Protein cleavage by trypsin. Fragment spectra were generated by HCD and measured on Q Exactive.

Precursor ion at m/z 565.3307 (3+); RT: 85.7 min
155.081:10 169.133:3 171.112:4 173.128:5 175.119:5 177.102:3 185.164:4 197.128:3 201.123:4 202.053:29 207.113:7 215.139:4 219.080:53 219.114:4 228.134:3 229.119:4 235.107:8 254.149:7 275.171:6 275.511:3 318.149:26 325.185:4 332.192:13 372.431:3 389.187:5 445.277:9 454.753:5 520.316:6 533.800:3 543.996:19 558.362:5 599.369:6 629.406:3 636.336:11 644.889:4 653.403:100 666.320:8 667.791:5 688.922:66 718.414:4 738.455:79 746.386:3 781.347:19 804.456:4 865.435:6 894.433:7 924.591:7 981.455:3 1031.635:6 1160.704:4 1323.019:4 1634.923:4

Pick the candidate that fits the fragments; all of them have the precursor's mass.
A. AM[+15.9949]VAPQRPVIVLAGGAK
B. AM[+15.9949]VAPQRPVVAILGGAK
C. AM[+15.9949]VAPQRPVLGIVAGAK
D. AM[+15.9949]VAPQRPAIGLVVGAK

It's B: AM[+15.9949]VAPQRPVVAILGGAK.

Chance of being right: 0.99
Fragment annotation: 275.17: y3; 332.19: y4; 445.28: y5; 558.36: y6; 629.41: y7; 924.59: y10; 653.40: y13++; 688.92: y14++; 738.46: y15++; 219.08: b2; 318.15: b3; 389.19: b4; 201.12: y2-NH3; 644.89: y13-NH3++; 155.08: b2-CH4SO; 254.15: b3-CH4SO; 325.19: b4-CH4SO; 544.00: p-CH4SO+++; 169.13: internal PV-CO; 171.11: internal VA; 197.13: internal PV; 228.13: internal LGG